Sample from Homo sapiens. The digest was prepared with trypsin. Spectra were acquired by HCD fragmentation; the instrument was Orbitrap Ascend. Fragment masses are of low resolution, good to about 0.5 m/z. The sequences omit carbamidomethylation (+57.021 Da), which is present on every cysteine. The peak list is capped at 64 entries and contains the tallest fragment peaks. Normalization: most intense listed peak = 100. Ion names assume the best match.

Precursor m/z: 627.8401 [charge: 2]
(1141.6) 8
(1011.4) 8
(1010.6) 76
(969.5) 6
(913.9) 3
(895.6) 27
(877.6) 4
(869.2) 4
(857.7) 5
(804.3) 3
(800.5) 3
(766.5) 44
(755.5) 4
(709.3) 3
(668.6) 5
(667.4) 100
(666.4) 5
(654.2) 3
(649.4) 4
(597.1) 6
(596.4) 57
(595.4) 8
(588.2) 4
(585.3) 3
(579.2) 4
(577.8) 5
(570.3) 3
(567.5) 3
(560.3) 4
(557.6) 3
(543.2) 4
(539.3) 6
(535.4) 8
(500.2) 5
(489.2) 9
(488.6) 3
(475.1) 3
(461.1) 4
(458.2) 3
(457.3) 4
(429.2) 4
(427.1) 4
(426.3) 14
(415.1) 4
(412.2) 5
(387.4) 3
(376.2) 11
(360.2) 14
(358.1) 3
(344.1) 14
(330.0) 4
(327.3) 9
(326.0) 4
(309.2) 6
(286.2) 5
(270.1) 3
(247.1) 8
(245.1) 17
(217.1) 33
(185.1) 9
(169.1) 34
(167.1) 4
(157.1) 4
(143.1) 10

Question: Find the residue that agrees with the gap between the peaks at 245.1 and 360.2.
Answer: The two peaks differ by 115.1; this matches aspartate (D), residue mass 115.0.

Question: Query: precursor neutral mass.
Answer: The expression (m/z − 1.00728) × 2 evaluates to 1253.666 Da.

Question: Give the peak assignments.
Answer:
- y1, 185.1
- y3, 327.3
- y4, 426.3
- y5, 539.3
- y6, 596.4
- y7, 667.4
- y8, 766.5
- y9, 895.6
- y10, 1010.6
- y11, 1141.6
- b2, 245.1
- b3, 360.2
- b4, 489.2
- b5, 588.2
- y1-H2O, 167.1
- y3-H2O, 309.2
- y7-H2O, 649.4
- y9-H2O, 877.6
- b5-H2O, 570.3
- a2, 217.1
- a4, 461.1
- a5, 560.3
- y7 isotope, 668.6
- y10 isotope, 1011.4

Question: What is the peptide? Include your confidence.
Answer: LMDEVAGIVAAR[Label:13C(6)15N(4)], probability 0.99